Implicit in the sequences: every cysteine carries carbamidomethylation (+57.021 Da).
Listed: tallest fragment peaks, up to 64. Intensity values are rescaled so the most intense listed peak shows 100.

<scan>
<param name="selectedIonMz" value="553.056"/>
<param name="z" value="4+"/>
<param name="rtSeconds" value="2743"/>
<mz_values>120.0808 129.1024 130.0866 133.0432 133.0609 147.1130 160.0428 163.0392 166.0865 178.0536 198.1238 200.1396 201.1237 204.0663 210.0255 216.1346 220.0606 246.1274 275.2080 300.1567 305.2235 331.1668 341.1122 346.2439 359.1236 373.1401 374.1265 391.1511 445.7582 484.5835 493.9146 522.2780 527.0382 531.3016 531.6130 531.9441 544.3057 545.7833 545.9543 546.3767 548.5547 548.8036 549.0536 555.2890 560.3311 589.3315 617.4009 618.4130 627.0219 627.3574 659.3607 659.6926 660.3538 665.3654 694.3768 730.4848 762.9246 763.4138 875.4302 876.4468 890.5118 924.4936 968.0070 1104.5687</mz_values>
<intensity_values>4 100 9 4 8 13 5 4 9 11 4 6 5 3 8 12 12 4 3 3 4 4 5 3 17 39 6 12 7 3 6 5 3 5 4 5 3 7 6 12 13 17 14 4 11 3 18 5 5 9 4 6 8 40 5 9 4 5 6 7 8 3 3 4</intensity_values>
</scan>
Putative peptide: SKDLLFRDDTKCLASIAKK
Confidence: secure
Also possible: none
Molecular formula: C96H165N27O30S
Calculated mass: 2208.1936 Da
Cleavages seen: 12 of 18
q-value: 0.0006
Organism: Bos taurus
Ions assigned:
* 120.0808 = imm F
* 129.1024 = y1-H2O+
* 130.0866 = y1-NH3+
* 133.0432 = imm C(cam)
* 147.1130 = y1+
* 166.0865 = b3++
* 198.1238 = b2-H2O+
* 216.1346 = b2+
* 275.2080 = y2+
* 331.1668 = b3+
* 346.2439 = y3+
* 445.7582 = y8++
* 493.9146 = b12+++
* 531.3016 = y18++++
* 531.6130 = b13+++
* 531.9441 = b13+++ iso1
* 545.7833 = b9++
* 548.5547 = prec-H2O++++
* 548.8036 = prec-NH3++++
* 549.0536 = prec-NH3++++ iso1
* 555.2890 = b14+++
* 560.3311 = y10++
* 589.3315 = y15+++
* 617.4009 = y6+
* 627.0219 = y16+++
* 627.3574 = y16+++ iso1
* 660.3538 = b11++
* 665.3654 = y17+++
* 730.4848 = y7+
* 890.5118 = y8+
* 968.0070 = b17++

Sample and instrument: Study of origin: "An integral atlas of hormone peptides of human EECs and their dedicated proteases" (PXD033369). Organism: Homo sapiens. Sample details: genotype: CPE knockout. Protease treatment was omitted before the peptides were measured. MS/MS acquired on Orbitrap Exploris 480.